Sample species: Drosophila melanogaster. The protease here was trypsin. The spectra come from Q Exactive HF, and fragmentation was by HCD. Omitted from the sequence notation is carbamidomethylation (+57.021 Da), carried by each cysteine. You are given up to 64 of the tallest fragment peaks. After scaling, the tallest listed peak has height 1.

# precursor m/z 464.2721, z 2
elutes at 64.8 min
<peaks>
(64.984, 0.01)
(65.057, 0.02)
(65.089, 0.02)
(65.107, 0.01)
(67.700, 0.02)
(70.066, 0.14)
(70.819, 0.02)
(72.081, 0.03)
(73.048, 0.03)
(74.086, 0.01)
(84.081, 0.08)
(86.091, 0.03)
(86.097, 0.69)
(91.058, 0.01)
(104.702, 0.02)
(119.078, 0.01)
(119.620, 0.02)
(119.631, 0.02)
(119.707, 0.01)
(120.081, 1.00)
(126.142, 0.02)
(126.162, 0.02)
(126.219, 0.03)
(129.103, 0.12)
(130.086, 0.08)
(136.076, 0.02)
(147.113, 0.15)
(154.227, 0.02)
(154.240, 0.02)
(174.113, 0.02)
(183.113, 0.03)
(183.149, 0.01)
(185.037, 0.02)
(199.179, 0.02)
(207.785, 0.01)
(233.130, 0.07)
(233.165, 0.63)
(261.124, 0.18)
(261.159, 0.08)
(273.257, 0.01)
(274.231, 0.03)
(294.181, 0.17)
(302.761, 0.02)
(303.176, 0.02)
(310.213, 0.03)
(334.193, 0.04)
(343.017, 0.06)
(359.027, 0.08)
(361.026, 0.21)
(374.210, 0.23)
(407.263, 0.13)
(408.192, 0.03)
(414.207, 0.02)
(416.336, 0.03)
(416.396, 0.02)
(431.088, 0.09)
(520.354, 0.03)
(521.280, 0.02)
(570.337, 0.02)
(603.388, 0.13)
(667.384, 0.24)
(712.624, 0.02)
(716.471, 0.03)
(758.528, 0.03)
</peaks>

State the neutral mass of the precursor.
926.530 Da, found by subtracting 1.00728 from the m/z and multiplying the difference by 2.

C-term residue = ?
Residue: lysine (K).

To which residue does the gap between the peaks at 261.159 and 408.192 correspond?
Subtraction gives 147.033, which matches the residue mass of methionine (M) with oxidation (147.035).

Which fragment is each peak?
147.11 y1+ +K, 294.18 y2+ +F, 407.26 y3+ +L, 520.35 y4+ +L, 667.38 y5+ +M(+15.99), 334.19 y5++, 261.16 b2+ +FI, 408.19 b3+ +M(+15.99), 521.28 b4+ +L, 129.10 y1-H2O+, 130.09 y1-NH3+, 603.39 y5-CH4SO+, 716.47 y6-CH4SO+, 233.17 a2+, 233.13 internal-IM(+15.99)-CO, 261.12 internal-IM(+15.99), 374.21 internal-IM(+15.99)L, 84.08 K-NH3 immonium, 86.10 L/I immonium, 120.08 F immonium

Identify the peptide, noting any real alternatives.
{"FIM(+15.99)LLFK": "99%"}

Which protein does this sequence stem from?
Protein Obscurin (Obsc, A8DYP0), residues 4127 to 4133.

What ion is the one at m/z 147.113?
The peak at m/z 147.113 is the ion y1+, which here means the last residue (K), charge 1+.

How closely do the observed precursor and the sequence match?
With a calculated m/z of 464.2723, the error comes to -0.3 ppm.